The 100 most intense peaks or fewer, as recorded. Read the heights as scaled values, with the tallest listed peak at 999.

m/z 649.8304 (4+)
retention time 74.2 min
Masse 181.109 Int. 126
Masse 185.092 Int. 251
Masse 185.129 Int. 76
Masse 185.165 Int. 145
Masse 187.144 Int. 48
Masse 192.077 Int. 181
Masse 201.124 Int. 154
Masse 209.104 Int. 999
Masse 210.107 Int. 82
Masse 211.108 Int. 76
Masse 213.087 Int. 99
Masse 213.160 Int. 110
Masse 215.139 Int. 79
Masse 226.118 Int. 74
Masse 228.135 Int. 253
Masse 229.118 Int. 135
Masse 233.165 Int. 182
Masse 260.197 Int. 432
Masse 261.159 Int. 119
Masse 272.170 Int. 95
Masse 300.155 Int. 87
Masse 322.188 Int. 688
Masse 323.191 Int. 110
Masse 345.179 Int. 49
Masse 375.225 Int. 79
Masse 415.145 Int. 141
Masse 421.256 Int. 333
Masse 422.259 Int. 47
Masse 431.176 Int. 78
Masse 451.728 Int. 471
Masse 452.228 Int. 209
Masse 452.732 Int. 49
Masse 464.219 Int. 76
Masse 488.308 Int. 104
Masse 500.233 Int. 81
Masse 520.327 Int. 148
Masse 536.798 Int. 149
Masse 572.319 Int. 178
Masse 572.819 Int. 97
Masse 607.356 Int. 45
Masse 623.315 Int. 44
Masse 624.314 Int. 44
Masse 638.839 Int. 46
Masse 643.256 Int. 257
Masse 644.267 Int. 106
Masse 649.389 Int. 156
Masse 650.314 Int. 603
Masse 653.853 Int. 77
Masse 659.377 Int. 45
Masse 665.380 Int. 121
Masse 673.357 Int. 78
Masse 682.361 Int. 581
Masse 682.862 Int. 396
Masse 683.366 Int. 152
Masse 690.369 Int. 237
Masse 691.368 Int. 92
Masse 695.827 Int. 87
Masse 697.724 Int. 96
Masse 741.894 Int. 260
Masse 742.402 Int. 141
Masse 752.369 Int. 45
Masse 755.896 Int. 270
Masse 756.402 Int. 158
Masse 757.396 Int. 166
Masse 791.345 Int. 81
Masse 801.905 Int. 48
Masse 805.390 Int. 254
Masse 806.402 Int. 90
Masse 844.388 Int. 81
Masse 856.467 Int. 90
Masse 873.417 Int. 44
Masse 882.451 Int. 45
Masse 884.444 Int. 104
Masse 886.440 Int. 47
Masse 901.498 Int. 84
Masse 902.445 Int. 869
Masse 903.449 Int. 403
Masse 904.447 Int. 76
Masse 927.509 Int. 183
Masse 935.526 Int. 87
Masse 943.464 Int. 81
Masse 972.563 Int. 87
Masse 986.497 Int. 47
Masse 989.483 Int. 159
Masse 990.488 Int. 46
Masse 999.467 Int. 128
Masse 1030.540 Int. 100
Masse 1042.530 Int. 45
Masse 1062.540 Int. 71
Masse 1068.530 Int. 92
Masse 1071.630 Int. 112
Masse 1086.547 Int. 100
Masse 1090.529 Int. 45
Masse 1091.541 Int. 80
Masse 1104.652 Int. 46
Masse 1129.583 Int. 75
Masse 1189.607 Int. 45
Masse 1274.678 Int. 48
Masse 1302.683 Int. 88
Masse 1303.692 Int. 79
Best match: AHLVVSLSGAHAYGFPSPDSDLDLK (confidence 0.99)
PTMs: none; Monoisotopic mass: 2595.2969 Da; Intensity explained: 64%; Bonds covered: 18 of 24; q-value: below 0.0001; Protein match: Nucleotidyltransferase (MXAN_2320, Q1D9Y3); Organism: Myxococcus xanthus; Residues the ladder does not order: A1-H2, L7-A10, S20-D21, L24-K25
Ions assigned: y2+ +LK (260.197); y3+ +D (375.225); y4+ +L (488.308); y6+ +SD (690.369); y7+ +D (805.390); y8+ +P (902.445); y8++ (451.728); y9+ +S (989.483); b2+ +AH (209.104); b3+ +L (322.188); b4+ +V (421.256); b5+ +V (520.327); b6+ +S (607.356); b10+ (935.526); b11++ +H (536.798); b12++ +A (572.319); b13++ +Y (653.853); b14++ +G (682.361); b15++ +F (755.896); y8-H2O+ (884.444); y10-H2O+ (1068.530); b14-H2O++ (673.357); a2+ (181.109); internal PS (185.092); internal LV-CO (185.165); internal SL (201.124); internal PD (213.087); internal LV (213.160); internal DL (229.118); internal SLSG (345.179); internal PDSD (415.145); internal DSDL (431.176); internal PDSDLD (643.256); b2+ isotope (210.107); b3+ isotope (323.191); b4+ isotope (422.259); y8++ isotope (452.228); y8++ 2nd isotope (452.732); b12++ isotope (572.819); b14++ isotope (682.862); b14++ 2nd isotope (683.366); y6+ isotope (691.368); b15++ isotope (756.402); y8+ isotope (903.449); y8+ 2nd isotope (904.447); y9+ isotope (990.488)

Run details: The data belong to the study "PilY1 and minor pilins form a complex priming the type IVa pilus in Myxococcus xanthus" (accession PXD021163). Derived from Myxococcus xanthus DK 1622. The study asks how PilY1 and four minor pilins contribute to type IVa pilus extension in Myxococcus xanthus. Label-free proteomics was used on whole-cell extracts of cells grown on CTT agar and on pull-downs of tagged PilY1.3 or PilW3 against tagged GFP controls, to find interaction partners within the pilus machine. Recorded for this sample: strain: DK1622 derivative. Digestion: trypsin. Analysis was carried out on Q Exactive.